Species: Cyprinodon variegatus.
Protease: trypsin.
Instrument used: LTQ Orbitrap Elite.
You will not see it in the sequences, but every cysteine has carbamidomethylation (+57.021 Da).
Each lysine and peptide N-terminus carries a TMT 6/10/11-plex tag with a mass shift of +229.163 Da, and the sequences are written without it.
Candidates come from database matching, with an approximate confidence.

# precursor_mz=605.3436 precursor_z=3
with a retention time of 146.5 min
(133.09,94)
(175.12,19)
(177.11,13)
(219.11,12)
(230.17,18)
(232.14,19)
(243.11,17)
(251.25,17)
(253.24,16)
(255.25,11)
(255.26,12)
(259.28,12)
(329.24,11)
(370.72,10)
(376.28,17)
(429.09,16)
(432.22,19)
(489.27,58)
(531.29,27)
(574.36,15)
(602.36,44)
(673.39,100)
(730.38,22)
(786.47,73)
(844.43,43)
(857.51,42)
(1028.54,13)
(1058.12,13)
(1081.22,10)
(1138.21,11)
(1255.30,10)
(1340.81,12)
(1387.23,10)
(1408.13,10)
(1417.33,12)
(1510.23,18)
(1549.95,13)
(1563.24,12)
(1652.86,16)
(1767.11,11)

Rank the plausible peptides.
VCIALAINQAVAEGR [99%]

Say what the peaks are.
175.12,y1
232.14,y2
432.22,y4
531.29,y5
730.38,y7
844.43,y8
1028.54,y10
329.24,b1
489.27,b2
602.36,b3
673.39,b4
786.47,b5
857.51,b6
574.36,a3
243.11,int(NQ)
230.17,tag ion

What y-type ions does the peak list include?
y1, y2, y4, y5, y7, y8 and y10.

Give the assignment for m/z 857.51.
m/z 857.51 is b6: the first 6 residues (VCIALA), charge 1+.